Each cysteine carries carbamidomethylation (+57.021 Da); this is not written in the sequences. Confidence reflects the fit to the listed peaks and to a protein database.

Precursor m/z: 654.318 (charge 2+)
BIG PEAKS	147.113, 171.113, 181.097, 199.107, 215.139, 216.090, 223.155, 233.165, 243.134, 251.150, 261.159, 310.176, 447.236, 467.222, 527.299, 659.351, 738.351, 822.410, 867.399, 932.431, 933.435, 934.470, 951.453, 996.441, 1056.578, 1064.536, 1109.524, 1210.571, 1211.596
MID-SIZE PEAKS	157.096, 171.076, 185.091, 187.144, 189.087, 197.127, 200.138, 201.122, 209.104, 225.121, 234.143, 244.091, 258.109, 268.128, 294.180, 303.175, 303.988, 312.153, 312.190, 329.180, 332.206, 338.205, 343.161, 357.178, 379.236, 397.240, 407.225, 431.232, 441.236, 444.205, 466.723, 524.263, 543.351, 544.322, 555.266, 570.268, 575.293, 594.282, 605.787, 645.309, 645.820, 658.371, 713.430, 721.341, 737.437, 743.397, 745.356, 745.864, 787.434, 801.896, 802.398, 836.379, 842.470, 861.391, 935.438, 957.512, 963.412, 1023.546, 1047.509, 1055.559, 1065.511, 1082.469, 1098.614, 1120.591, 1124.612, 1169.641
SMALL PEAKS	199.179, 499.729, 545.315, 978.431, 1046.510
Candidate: PTLEEYQHYK
How sure: 99%
Modified residues: none; Formula: C60H86N14O19; Monoisotopic mass: 1306.6194 Da; Matched intensity: 27%; Bond coverage: 9 of 9; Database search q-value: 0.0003; Protein's organism: Bos taurus; Observed mass: 1306.621 Da; Stretches of unproven order: none
Peak labels:
147.113  y1
310.176  y2
447.236  y3
575.293  y4
738.351  y5
867.399  y6
996.441  y7
1109.524  y8
555.266  y8(2+)
1210.571  y9
605.787  y9(2+)
199.107  b2
312.190  b3
441.236  b4
861.391  b7
499.729  b8(2+)
978.431  y7-18
181.097  b2-18
294.180  b3-18
171.113  a2
645.309  prec-18(2+)

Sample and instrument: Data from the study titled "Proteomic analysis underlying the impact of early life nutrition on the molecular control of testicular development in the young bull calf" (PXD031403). Sample: Bos taurus. Sample details: material: testes parenchyma. The proteins underwent trypsin digestion. Tandem mass spectra were obtained on Q Exactive by means of HCD fragmentation.